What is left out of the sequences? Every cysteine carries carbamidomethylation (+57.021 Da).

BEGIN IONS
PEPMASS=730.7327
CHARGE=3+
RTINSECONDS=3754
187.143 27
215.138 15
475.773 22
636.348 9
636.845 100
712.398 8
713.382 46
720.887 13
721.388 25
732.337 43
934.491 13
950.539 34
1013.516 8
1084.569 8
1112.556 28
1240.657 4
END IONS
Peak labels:
- 475.773: y9²⁺
- 950.539: y9
- 1084.569: a10
- 1112.556: b10
- 1240.657: b11
Suggested sequence: DDVERGQ[Deamidated]VLVKPGSVKPHTK (confidence 0.50)

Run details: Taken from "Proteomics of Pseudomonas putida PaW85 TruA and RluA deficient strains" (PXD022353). Biological source: Pseudomonas putida KT2440. Cells grown in M9 glucose + casamino acids to mid-log (OD580 ~1.0); whole-cell proteome trypsin digested; label-free LC-MS/MS on Agilent 1200 nanoLC with LTQ Orbitrap XL; MaxQuant/Perseus quantification. Sample conditions: strain: PaW85 (KT2440 isogenic); material: whole cells; genotype: truA deletion; medium: M9 glucose + casamino acids; time: mid-log phase. The proteins had been digested by trypsin. The instrument in this experiment was LTQ Orbitrap XL.